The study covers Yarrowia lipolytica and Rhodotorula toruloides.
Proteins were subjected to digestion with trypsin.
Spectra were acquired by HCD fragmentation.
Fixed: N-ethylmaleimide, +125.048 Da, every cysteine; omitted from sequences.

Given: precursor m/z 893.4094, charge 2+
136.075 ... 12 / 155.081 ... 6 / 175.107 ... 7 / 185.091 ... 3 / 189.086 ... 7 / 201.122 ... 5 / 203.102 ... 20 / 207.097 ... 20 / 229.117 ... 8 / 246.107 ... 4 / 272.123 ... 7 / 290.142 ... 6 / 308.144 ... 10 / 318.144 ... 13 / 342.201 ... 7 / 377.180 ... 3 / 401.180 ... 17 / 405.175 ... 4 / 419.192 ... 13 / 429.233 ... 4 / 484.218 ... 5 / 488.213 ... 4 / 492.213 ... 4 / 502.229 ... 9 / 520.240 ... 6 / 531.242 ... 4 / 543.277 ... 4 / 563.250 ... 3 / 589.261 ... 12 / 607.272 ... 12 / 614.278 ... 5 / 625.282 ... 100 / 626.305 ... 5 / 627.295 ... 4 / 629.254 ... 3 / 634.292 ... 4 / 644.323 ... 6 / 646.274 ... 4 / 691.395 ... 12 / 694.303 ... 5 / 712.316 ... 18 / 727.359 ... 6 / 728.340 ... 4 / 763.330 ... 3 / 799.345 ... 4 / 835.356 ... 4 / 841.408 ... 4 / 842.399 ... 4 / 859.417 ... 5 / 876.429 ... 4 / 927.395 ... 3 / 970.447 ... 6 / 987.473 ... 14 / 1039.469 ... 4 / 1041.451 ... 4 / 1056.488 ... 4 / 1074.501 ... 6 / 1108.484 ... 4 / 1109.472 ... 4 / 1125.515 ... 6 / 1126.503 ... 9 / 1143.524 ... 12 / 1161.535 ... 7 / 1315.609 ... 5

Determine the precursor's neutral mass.
A neutral mass of 1784.804 Da follows from (m/z − 1.00728) × 2.

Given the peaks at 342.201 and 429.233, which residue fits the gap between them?
The gap equals 87.032 and corresponds to serine (S), which has a residue mass of 87.032.

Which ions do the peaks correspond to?
207.097,y2 +TS
308.144,y3 +T
625.282,y6 +PGY
712.316,y7 +S
799.345,y8 +S
927.395,y9 +Q
1041.451,y10 +N
229.117,b2 +ID
342.201,b3 +I
429.233,b4 +S
543.277,b5 +N
644.323,b6 +T
859.417,b8 +TN
987.473,b9 +Q
1074.501,b10 +S
1161.535,b11 +S
1315.609,b13 +PG
189.086,y2-18
607.272,y6-18
694.303,y7-18
626.305,b6-18
627.295,b6-17
727.359,b7-18
728.340,b7-17
841.408,b8-18
970.447,b9-17
1056.488,b10-18
1143.524,b11-18
201.122,a2
155.081,int PG
175.107,int TT-28
185.091,int SP
203.102,int TT
272.123,int SSP
318.144,int PGY
405.175,int SPGY
419.192,int PGYT
520.240,int PGYTT
136.075,immonium Y

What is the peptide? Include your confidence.
IDISNTTNQSSPGYTTS [0.99]